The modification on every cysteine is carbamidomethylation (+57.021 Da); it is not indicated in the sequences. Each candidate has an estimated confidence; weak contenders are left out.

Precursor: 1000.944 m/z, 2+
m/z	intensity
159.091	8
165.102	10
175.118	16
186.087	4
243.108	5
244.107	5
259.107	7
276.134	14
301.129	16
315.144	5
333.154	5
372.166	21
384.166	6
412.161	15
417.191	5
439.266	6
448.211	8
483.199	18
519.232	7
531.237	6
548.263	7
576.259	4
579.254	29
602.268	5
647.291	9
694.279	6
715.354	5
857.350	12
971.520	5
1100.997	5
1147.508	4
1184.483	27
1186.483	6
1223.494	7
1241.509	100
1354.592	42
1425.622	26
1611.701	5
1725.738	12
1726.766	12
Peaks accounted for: y1 +R = 175.118, y4 +GSE = 448.211, y5 +M = 579.254, y6 +D = 694.279, y7 +Y = 857.350, y10 +PTE = 1184.483, y11 +G = 1241.509, y12 +I = 1354.592, y13 +A = 1425.622, y14 +W = 1611.701, y16 +GG = 1725.738, b2 +FQ = 276.134, b3 +G = 333.154, b5 +GW = 576.259, b6 +A = 647.291, y11-H2O = 1223.494, b2-NH3 = 259.107, b3-H2O = 315.144, b4-H2O = 372.166, a5 = 548.263, internal QG = 186.087, internal QGG = 243.108, internal GW = 244.107, internal GGW = 301.129, imm(W) = 159.091
Candidate sequences:
1) FQGGWAIGPTEYDMGSER: 99%
Modified residues: none
Chemical formula: C88H125N23O29S
Theoretical neutral mass: 1999.8734 Da
Explained intensity: 78%
Cleavages seen: 12 of 17
Protein: Glutamine amidotransferase, class I (SPO1301, Q5LTW1)
Position in protein: 111-128
Species: Ruegeria pomeroyi
Stretches of unproven order: F1-Q2, P9-E11, G15-E17

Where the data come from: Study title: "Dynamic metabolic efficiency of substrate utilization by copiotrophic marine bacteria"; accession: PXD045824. Species listed for the study: Alteromonas macleodii and Ruegeria pomeroyi DSS-3. Experimental condition: strain: DSS-3; material: cells; medium: acetate. Enzyme: trypsin. Acquisition was done on Orbitrap Fusion.